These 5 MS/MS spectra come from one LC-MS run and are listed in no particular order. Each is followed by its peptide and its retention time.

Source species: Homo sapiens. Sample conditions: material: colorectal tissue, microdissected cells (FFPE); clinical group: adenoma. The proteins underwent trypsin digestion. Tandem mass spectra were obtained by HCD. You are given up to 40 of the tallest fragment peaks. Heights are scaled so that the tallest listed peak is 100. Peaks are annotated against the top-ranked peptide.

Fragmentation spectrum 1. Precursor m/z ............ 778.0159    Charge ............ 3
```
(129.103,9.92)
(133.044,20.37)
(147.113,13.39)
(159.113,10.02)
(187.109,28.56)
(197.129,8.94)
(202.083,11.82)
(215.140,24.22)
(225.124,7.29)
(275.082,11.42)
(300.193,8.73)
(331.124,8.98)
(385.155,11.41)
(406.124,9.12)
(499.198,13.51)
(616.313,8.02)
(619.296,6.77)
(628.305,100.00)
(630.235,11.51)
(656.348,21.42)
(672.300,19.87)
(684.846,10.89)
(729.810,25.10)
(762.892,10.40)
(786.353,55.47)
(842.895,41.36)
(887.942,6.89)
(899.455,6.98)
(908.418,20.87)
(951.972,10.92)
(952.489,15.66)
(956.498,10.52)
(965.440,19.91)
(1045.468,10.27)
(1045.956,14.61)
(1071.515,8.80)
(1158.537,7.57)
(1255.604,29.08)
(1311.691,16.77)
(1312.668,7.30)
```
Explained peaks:
| m/z | ion |
|---|---|
| 147.113 | y1 |
| 952.489 | y7 |
| 672.300 | y10(2+) |
| 729.810 | y11(2+) |
| 786.353 | y12(2+) |
| 842.895 | y13(2+) |
| 908.418 | y14(2+) |
| 965.440 | y15(2+) |
| 129.103 | y1-H2O |
| 225.124 | b2-H2O |
| 385.155 | b3-H2O |
| 499.198 | b4-H2O |
| 630.235 | b5-H2O |
| 215.140 | a2 |
| 275.082 | int. C[Carbamidomethyl]N |
| 406.124 | int. C[Carbamidomethyl]NM |
| 133.044 | imm. C(cam) |
Best candidate: ELC[Carbamidomethyl]NMILDC[Carbamidomethyl]C[Carbamidomethyl]AQQRTYEK
Conf.: 99%
Eluted at 120.6 min

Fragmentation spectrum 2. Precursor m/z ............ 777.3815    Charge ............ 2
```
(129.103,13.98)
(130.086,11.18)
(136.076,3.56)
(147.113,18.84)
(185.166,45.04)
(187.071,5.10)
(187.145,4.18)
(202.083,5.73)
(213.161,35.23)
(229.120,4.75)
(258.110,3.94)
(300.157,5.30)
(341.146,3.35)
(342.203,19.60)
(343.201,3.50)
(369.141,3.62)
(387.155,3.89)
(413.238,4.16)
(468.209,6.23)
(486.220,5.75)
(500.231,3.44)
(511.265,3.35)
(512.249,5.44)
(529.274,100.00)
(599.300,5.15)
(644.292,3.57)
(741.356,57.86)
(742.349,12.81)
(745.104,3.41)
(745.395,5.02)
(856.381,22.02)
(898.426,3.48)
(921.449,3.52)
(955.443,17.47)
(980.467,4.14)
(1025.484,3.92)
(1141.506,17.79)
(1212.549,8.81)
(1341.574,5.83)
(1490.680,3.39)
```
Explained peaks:
| m/z | ion |
|---|---|
| 147.113 | y1 |
| 529.274 | y5 |
| 644.292 | y6 |
| 741.356 | y7 |
| 856.381 | y8 |
| 955.443 | y9 |
| 1141.506 | y11 |
| 1212.549 | y12 |
| 1341.574 | y13 |
| 213.161 | b2 |
| 342.203 | b3 |
| 413.238 | b4 |
| 599.300 | b6 |
| 1025.484 | b10 |
| 129.103 | y1-H2O |
| 130.086 | y1-NH3 |
| 512.249 | y5-NH3 |
| 185.166 | a2 |
| 187.071 | int. GE |
| 229.120 | int. VE |
| 258.110 | int. EAG |
| 300.157 | int. VEA |
| 387.155 | int. EAGE |
Best candidate: LVEAGEVDPDPGNNK
Conf.: 99%
Eluted at 74.9 min

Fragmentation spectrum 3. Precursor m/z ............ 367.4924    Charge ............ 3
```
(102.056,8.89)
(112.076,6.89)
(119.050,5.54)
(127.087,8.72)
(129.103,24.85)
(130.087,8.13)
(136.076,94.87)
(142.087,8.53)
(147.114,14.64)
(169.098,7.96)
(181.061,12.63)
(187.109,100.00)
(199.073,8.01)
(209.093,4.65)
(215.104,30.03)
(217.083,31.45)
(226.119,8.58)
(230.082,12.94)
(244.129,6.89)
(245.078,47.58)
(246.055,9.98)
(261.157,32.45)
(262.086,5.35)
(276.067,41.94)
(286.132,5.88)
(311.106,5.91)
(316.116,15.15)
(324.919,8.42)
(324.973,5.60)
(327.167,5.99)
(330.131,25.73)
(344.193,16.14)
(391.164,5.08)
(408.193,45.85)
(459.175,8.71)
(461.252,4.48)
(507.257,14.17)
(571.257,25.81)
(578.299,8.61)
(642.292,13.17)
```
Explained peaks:
| m/z | ion |
|---|---|
| 147.114 | y1 |
| 261.157 | y2 |
| 408.193 | y3 |
| 571.257 | y4 |
| 286.132 | y4(2+) |
| 642.292 | y5 |
| 215.104 | b2 |
| 330.131 | b3 |
| 459.175 | b4 |
| 129.103 | y1-H2O |
| 130.087 | y1-NH3 |
| 244.129 | y2-NH3 |
| 344.193 | y3-CH4SO |
| 391.164 | y3-NH3 |
| 507.257 | y4-CH4SO |
| 578.299 | y5-CH4SO |
| 187.109 | a2 |
| 217.083 | int. DE-CO |
| 245.078 | int. DE |
| 262.086 | int. M[Oxidation]N |
| 311.106 | int. YM[Oxidation] |
| 316.116 | int. DEA |
| 102.056 | imm. E |
| 136.076 | imm. Y |
Best candidate: DVDEAYM[Oxidation]NK
Conf.: 99%
Eluted at 40.0 min

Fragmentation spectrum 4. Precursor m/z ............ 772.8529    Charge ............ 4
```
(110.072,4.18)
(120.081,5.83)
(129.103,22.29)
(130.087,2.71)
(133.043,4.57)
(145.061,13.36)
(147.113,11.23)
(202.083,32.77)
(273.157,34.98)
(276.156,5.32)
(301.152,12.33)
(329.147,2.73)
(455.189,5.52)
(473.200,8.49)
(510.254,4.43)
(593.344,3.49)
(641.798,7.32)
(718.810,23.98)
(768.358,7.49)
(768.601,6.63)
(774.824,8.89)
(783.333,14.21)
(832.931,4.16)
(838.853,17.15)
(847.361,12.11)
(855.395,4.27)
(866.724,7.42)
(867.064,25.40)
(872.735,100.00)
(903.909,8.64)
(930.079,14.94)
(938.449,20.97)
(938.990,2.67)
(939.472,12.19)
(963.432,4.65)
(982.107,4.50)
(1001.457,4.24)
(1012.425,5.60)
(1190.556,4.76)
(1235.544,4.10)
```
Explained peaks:
| m/z | ion |
|---|---|
| 147.113 | y1 |
| 276.156 | y2 |
| 510.254 | y4 |
| 938.449 | y8 |
| 1235.544 | y10 |
| 718.810 | y13(2+) |
| 783.333 | y14(2+) |
| 847.361 | y15(2+) |
| 903.909 | y16(2+) |
| 1012.425 | y18(2+) |
| 872.735 | y23(3+) |
| 930.079 | y25(3+) |
| 982.107 | y27(3+) |
| 145.061 | b2 |
| 202.083 | b3 |
| 301.152 | b4 |
| 473.200 | b6 |
| 855.395 | b9 |
| 641.798 | b13(2+) |
| 129.103 | y1-H2O |
| 130.087 | y1-NH3 |
| 774.824 | y14-NH3(2+) |
| 838.853 | y15-NH3(2+) |
| 455.189 | b6-H2O |
| 273.157 | a4 |
| 768.601 | parent-NH3(4+) |
| 329.147 | int. GVGD |
| 593.344 | int. PREPL |
| 110.072 | imm. H |
| 120.081 | imm. F |
| 133.043 | imm. C(cam) |
Best candidate: SGGVGDPREPLGC[Carbamidomethyl]LQEGSGC[Carbamidomethyl]HPTTESFEK
Conf.: 99%
Eluted at 115.8 min

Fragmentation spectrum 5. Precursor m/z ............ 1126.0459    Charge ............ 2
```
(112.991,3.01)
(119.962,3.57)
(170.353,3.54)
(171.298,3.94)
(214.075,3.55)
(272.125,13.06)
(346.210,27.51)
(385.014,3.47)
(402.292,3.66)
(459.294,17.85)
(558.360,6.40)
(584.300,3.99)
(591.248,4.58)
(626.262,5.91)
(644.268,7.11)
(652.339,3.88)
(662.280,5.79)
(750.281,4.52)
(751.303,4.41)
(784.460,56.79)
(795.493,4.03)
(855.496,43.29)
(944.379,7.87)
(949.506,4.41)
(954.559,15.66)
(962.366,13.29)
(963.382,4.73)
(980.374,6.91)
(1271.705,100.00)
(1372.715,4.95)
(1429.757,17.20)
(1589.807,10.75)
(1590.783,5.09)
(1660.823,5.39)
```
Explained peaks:
| m/z | ion |
|---|---|
| 346.210 | y3 |
| 459.294 | y4 |
| 558.360 | y5 |
| 784.460 | y7 |
| 855.496 | y8 |
| 954.559 | y9 |
| 1271.705 | y12 |
| 1429.757 | y14 |
| 1589.807 | y15 |
| 1660.823 | y16 |
| 272.125 | b3 |
| 591.248 | b6 |
| 662.280 | b7 |
| 980.374 | b10 |
| 644.268 | b7-H2O |
| 962.366 | b10-H2O |
Best candidate: GDVMSTAC[Carbamidomethyl]GTPGYVAPEVLAQK
Conf.: 99%
Eluted at 146.5 min